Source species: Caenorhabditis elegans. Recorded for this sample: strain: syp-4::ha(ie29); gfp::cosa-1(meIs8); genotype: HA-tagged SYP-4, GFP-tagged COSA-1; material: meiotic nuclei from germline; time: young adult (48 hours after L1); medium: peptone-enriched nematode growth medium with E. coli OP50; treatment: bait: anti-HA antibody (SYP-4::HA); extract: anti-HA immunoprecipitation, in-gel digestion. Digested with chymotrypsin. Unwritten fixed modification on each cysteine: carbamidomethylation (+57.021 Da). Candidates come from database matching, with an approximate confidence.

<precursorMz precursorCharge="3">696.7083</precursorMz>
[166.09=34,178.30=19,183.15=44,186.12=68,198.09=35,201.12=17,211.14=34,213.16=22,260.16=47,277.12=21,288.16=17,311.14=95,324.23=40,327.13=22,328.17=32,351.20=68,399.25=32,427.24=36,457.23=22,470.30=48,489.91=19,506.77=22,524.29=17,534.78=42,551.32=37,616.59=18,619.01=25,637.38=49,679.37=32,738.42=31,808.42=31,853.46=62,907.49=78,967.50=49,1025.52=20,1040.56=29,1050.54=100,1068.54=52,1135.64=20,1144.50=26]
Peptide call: GNRVPITDNTIVEQSLGKF, probability 99%
Mods: none | Formula: C91H150N26O30 | Calculated monoisotopic mass: 2087.1011 Da | Mass error: +0.9 ppm | Matched intensity: 64% | Protein: Large ribosomal subunit protein uL30 (rpl-7, O01802) | Position in protein: 160-178 | Species: Caenorhabditis elegans | Observed mass: 2087.103 Da | Peptide ends: one end was not made by the enzyme
Fragment assignments: 1050.54 (b10-H2O), 907.49 (y8), 186.12 (internal-GK), 351.20 (y3), 853.46 (b8), 1068.54 (b10), 967.50 (b9), 637.38 (b6), 183.15 (internal-PI-CO), 534.78 (b10 2+), 551.32 (y5), 427.24 (b4), 166.09 (y1), 211.14 (internal-PI), 679.37 (y6), 328.17 (b3), 738.42 (b7), 808.42 (y7), 1040.56 (a10), 213.16 (internal-IV), 524.29 (b5), 201.12 (internal-SL)